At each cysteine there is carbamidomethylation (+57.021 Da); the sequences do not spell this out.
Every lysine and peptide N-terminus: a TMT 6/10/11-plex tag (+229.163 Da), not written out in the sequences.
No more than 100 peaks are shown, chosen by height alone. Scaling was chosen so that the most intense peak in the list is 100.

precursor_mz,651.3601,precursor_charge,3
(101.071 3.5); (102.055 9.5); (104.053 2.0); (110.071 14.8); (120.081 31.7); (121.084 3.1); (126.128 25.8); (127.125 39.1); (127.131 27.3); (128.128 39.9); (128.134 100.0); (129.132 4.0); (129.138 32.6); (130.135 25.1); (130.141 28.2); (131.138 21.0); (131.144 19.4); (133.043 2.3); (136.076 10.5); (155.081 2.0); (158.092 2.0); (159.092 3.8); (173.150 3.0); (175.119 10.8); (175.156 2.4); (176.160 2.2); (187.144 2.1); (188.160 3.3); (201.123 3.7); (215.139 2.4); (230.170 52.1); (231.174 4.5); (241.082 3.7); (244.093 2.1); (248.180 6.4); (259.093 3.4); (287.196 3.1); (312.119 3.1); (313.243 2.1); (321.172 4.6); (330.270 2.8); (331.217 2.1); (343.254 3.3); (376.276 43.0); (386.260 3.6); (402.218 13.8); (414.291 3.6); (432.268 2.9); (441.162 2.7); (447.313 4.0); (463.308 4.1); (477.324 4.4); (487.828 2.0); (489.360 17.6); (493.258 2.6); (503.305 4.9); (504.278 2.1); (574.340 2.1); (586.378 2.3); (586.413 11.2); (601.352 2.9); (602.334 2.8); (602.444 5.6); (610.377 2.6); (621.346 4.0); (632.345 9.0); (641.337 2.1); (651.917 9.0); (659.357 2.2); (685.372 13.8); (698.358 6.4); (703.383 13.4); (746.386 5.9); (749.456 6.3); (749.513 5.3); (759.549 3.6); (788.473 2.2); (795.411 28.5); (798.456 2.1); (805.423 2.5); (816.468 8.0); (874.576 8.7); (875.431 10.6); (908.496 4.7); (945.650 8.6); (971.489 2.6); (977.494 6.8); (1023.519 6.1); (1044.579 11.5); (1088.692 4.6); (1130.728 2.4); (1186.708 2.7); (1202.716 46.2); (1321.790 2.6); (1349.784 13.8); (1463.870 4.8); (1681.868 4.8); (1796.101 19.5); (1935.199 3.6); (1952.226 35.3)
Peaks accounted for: 175.119 (y1 +R) | 504.278 (y4 +ESL) | 641.337 (y5 +H) | 321.172 (y5^2) | 698.358 (y6 +G) | 795.411 (y7 +P) | 908.496 (y8 +L) | 1023.519 (y9 +D) | 402.218 (b2 +GN[+0.9840]) | 602.334 (b4 +SL) | 703.383 (b5 +T) | 816.468 (b6 +L) | 1044.579 (b8 +ID) | 158.092 (y1-NH3) | 685.372 (b5-H2O) | 798.456 (b6-H2O) | 574.340 (a4) | 788.473 (a6) | 102.055 (immonium E) | 110.071 (immonium H) | 230.170 (tag ion) | 126.128 (reporter ion) | 127.125 (reporter ion) | 127.131 (reporter ion) | 128.128 (reporter ion) | 128.134 (reporter ion) | 129.132 (reporter ion) | 129.138 (reporter ion) | 130.135 (reporter ion) | 130.141 (reporter ion) | 131.138 (reporter ion) | 131.144 (reporter ion) | 231.174 (tag ion isotope)
Match: GN[+0.9840]SLTLIDLPGHESLR (confidence 99%)
Formula: C82[13C]4H143N22[15N]O28
Monoisotopic mass: 1951.0577 Da
Mass error: +0.4 ppm
Explained intensity: 56%
Cleavages seen: 11 of 15
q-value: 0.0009
From protein: Signal recognition particle receptor subunit beta (SRPRB, Q9Y5M8)
Organism: Homo sapiens
Precursor neutral mass: 1951.058 Da
Residues the ladder does not order: G1-N2, S3-L4, E13-L15

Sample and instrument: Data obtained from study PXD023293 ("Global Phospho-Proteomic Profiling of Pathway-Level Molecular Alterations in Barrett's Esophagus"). Organism of origin: Homo sapiens. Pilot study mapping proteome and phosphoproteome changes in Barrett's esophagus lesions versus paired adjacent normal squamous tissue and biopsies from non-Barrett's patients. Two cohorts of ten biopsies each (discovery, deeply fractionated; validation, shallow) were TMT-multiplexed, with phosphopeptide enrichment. Sample details: material: esophageal biopsy; multiplexed: Barrett's esophagus, paired adjacent normal and non-Barrett's control biopsies. Proteins were cut into peptides with trypsin. Analysis was carried out on Q Exactive HF-X. These are deconvoluted peaks, so an ion of higher charge, the precursor included, can appear at its 1+ m/z.